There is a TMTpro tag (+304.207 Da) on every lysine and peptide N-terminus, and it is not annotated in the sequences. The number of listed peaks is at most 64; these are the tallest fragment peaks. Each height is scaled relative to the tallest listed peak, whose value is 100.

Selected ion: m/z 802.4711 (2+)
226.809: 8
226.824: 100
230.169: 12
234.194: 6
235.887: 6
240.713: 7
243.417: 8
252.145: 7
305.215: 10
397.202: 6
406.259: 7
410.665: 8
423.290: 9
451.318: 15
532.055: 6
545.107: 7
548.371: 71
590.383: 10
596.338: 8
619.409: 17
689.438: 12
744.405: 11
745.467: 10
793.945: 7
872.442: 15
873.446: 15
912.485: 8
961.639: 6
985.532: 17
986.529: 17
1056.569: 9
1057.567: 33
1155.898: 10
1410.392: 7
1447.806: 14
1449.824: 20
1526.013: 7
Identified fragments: y1 +K 451.32, y2 +P 548.37, y3 +A 619.41, b1 +T 406.26, b2 +W[+3.9949] 596.34, b4 +FE 872.44, b5 +L 985.53, b6 +A 1056.57, precursor-NH3++ 793.95, tag ion 305.22, b4 isotope 873.45, b5 isotope 986.53
Possible identities:
1. TW[+3.9949]FELAPK [90%]
Modifications: oxidation to kynurenine on W2 | Calculated monoisotopic mass: 1602.9267 Da | Intensity explained: 38% | Bonds covered: 6 of 7 | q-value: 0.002

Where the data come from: Proteins were cut into peptides with trypsin. For these measurements the instrument was Orbitrap Fusion Lumos.